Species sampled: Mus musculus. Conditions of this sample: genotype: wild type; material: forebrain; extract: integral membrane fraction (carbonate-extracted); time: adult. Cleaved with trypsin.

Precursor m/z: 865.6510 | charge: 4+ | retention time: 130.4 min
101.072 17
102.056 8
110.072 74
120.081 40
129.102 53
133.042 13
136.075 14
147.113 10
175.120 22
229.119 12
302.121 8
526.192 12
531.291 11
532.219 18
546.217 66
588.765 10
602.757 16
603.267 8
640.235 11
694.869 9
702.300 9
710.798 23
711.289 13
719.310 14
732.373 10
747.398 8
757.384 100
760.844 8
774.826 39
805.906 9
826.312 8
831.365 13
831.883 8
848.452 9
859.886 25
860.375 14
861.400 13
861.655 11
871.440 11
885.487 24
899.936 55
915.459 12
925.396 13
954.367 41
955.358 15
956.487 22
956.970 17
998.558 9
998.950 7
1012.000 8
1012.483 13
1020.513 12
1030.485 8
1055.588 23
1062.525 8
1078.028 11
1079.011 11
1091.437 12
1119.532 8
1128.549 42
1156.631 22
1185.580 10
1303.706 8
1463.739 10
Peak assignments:
mz,ion
101.072,immonium Q
102.056,immonium E
110.072,immonium H
120.081,immonium F
133.042,immonium C(cam)
175.120,y1
229.119,int(VE)
526.192,b5
531.291,y4
546.217,b9²⁺
602.757,b10²⁺
640.235,b6
710.798,b12²⁺
732.373,y12²⁺
757.384,y6
774.826,b13²⁺
805.906,y13²⁺
826.312,b7
831.365,b14²⁺
859.886,b15²⁺
861.400,p-NH3⁴⁺
861.655,p-NH3⁴⁺ 13C
871.440,y14²⁺
885.487,y7
899.936,y15²⁺
925.396,b16²⁺
954.367,b8
956.487,y16²⁺
998.558,y8
998.950,b17²⁺
1012.000,y17-NH3²⁺
1020.513,y17²⁺
1055.588,y9
1078.028,y18²⁺
1091.437,b9
1119.532,y19-H2O²⁺
1128.549,y19²⁺
1156.631,y10
1303.706,y11
1463.739,y12
Match: (+27.99)-EGSSHNWQHITDQIGMFC(+57.02)FTGLKPEQVER - weak; or EGS(+27.99)SHNWQHITDQIGMFC(+57.02)FTGLKPEQVER - very weak; or EGSS(+27.99)HNWQHITDQIGMFC(+57.02)FTGLKPEQVER - very weak
The site of the modification is ambiguous.
Species: Mus musculus
Measured neutral mass: 3458.575 Da